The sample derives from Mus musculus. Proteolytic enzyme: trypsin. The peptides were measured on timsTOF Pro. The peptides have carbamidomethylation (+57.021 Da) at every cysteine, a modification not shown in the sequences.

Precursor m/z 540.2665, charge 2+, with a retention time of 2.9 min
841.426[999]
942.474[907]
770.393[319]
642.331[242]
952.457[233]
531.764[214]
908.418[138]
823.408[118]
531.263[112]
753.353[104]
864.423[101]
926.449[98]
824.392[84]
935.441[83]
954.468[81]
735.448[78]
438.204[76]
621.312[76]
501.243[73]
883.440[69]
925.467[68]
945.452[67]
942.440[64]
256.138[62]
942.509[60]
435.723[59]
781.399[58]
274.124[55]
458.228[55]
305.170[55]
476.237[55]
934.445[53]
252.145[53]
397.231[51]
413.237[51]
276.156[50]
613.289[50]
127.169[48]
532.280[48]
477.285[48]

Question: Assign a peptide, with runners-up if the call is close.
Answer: HTAQTQTHR (fairly confident, 95%)

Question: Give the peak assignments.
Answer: 438.20 b4 | 531.26 precursor-18(2+) | 642.33 y5 | 770.39 y6 | 823.41 y7-18 | 824.39 y7-17 | 841.43 y7 | 942.47 y8

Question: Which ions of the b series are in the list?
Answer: b4.

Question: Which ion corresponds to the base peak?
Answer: m/z 841.426 is assigned as y7, that is, the last 7 residues (AQTQTHR), charge 1+.